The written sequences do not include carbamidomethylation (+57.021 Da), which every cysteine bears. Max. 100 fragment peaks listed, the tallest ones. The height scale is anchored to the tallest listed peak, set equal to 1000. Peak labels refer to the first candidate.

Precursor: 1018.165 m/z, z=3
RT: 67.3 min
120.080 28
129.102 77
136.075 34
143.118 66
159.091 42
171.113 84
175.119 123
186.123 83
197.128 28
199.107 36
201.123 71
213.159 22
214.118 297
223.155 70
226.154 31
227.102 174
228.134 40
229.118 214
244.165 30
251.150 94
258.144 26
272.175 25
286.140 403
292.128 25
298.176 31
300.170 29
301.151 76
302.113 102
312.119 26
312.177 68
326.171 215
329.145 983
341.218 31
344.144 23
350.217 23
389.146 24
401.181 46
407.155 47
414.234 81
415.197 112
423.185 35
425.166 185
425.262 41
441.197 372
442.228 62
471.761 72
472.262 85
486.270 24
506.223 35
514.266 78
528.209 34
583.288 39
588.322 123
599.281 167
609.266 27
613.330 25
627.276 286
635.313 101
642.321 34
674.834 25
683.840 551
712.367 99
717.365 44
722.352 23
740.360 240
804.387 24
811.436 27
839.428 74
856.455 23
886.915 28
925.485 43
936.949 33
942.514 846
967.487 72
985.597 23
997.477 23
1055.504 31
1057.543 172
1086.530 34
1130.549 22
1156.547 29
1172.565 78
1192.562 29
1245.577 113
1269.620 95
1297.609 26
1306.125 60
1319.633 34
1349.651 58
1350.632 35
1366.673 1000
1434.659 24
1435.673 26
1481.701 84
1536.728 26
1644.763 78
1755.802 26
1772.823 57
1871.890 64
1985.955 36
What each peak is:
136.08 Y immonium
159.09 W immonium
175.12 y1
186.12 a2
199.11 int(PE-CO)
201.12 int(LD-CO)
213.16 int(IV)
214.12 b2
223.16 int(IH-CO)
226.15 int(PK)
227.10 int(PE)
228.13 int(VQ)
229.12 int(LD)
251.15 int(IH)
258.14 int(KE)
272.18 int(WI-CO)
292.13 int(QY)
300.17 int(WI)
301.15 a3
302.11 int(DW)
312.18 y2
326.17 int(DIP)
329.15 b3
341.22 int(IVQ)
344.14 int(EVD)
401.18 int(VDW)
407.16 int(QYD)
414.23 y6-H2O++
415.20 int(DWI)
425.17 int(DPPD)
425.26 y3
441.20 int(PEVD)
442.23 b4
471.76 y7++
472.26 y7++ 13C
506.22 int(VQYD)
514.27 int(VDWI)
588.32 y4
627.28 int(PEVDW)
635.31 y10++
674.83 y11-H2O++
683.84 y11++
717.37 y5
740.36 int(PEVDWI)
886.92 y14++
925.49 y7-NH3
942.51 y7
1057.54 y8
1172.57 y9
1269.62 y10
1297.61 y21-NH3++
1306.13 y21++
1349.65 y11-NH3
1366.67 y11
1481.70 y12
1644.76 y13
1755.80 y14-NH3
1772.82 y14
1871.89 y15
First choice: [+43.0058]-GLDIPEVDWIVQYDPPDDPKEYIHR, 99%
Monoisotopic mass: 3051.4614 Da
Intensity explained: 80%
Protein's organism: Homo sapiens
Residues the ladder does not order: G1-L2, P5-I10, P19-K20

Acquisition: Sampled organism(s): Homo sapiens. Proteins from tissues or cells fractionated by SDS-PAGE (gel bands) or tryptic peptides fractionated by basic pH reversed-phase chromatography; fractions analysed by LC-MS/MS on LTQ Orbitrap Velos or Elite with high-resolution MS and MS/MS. Sample details: clinical group: histologically normal; time: fetal; material: testis; extract: basic reversed-phase peptide fractionation; method: basic reversed-phase fractionation, LTQ Orbitrap Elite; fraction: 06. Proteolytic enzyme: trypsin. Precursor fragmentation: HCD.